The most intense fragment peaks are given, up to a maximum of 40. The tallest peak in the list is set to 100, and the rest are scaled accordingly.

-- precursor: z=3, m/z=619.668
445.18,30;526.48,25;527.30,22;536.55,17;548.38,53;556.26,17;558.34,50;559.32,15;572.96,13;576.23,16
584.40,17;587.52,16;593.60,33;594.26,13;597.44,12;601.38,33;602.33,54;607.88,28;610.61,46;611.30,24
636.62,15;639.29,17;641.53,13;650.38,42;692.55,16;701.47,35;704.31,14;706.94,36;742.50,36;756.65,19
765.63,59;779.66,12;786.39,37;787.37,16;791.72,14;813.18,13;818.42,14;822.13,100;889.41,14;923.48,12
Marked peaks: 822.13 is y14++ | 765.63 is y13++ | 548.38 is y14+++ | 558.34 is y5+ | 650.38 is b11++ | 786.39 is y7+ | 706.94 is b12++ | 742.50 is b13++ | 701.47 is y12++ | 593.60 is b10++ | 445.18 is y4+ | 536.55 is b9++ | 787.37 is y7+ 13C | 559.32 is y5+ 13C | 791.72 is b14++ | 572.96 is y10++
Sequences that fit: {"DVLQEQKTEDIIAVQK": "almost certain"}
Mods: none | Chemical formula: C80H137N21O29 | Explained intensity: 55% | Cleavages seen: 10 of 15 | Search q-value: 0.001

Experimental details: Digested with trypsin. Acquired on LTQ Orbitrap Velos with CID. Fragment masses are of low resolution, good to about 0.5 m/z.